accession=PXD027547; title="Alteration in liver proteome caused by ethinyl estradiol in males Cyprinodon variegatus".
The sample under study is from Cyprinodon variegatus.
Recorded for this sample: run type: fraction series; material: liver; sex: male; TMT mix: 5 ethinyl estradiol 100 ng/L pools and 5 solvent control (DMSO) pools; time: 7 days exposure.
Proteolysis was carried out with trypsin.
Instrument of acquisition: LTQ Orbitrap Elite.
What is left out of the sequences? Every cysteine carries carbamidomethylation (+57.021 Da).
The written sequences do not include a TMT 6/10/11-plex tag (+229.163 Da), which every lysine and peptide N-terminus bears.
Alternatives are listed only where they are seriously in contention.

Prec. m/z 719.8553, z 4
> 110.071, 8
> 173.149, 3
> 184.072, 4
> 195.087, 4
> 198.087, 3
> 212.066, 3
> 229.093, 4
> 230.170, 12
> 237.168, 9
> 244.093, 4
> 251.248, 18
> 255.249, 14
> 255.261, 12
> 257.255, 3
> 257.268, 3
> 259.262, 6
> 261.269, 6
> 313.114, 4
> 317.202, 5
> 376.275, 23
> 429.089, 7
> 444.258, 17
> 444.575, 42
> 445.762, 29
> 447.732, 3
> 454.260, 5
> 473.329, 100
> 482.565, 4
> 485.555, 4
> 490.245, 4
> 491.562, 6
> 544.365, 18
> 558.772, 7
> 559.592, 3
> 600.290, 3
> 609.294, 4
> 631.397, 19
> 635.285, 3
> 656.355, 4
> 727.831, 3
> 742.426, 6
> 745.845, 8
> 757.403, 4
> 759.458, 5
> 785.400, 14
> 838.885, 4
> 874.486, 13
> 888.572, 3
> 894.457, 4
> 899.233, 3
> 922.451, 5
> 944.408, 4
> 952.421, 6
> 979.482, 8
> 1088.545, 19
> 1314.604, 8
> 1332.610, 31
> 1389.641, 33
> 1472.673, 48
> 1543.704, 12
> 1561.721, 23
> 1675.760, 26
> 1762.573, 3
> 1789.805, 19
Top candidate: SHTTEHGHTDGTANNNVDQSAPK (confidence 0.99)
Theoretical neutral mass: 2875.3851 Da
Bonds covered: 21 of 22
Neutral mass: 2875.392 Da
Stretches of unproven order: none
Marked peaks:
376.275 → y1
473.329 → y2
237.168 → y2^2
544.365 → y3
631.397 → y4
759.458 → y5
874.486 → y6
317.202 → b1
454.260 → b2
656.355 → b4
785.400 → b5
922.451 → b6
979.482 → b7
490.245 → b7^2
558.772 → b8^2
609.294 → b9^2
1332.610 → b10
1389.641 → b11
745.845 → b12^2
1561.721 → b13
1675.760 → b14
1789.805 → b15
952.421 → b16^2
635.285 → b16^3
742.426 → y5-17
600.290 → b9-18^2
1314.604 → b10-18
1472.673 → b12-18
1543.704 → b13-18
757.403 → a5
894.457 → a6
195.087 → internal-HG
229.093 → internal-NN
244.093 → internal-DQ
110.071 → immonium H
230.170 → cleaved tag